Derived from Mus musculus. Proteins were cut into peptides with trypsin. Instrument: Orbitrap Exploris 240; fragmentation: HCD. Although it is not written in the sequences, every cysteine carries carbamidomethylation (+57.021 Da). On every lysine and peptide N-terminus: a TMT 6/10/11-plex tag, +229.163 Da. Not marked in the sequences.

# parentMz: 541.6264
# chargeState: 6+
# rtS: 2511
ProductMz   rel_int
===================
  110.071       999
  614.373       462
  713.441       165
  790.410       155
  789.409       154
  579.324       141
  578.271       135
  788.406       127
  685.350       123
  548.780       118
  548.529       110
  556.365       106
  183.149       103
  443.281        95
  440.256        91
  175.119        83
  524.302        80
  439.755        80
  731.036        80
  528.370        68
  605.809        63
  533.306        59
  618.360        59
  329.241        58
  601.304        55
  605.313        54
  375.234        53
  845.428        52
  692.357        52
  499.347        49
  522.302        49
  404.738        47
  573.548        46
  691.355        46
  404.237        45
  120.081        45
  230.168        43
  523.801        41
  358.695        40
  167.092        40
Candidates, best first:
1. VLGDVIEVHGKHEERQDEHGFISR [99%]
Formula: C136[13C]8H228N40[15N]2O43 | Theoretical neutral mass: 3243.7155 Da | Precursor error: -0.2 ppm | Bonds covered: 12 of 23 | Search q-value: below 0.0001 | Protein: Alpha-crystallin B chain (Cryab, P23927) | Species: Mus musculus | Order not fixed by the main ion series: L2-G3, I6-V8, G10-D17, I22-S23
Matched peaks:
ion	m/z
y1	175.119
y3	375.234
y4	522.302
y5	579.324
y6++	358.695
y7	845.428
y15+++	685.350
y16+++	731.036
b1	329.241
b3	499.347
b4	614.373
b5	713.441
imm. H	110.071
imm. F	120.081
whole tag	230.168
Probable second peptide in the scan: VNIHGGAVSLGHPIGMSGAR (4+), giving b2 443.281, b3 556.365, y6 578.271, y7 691.355, y8 788.406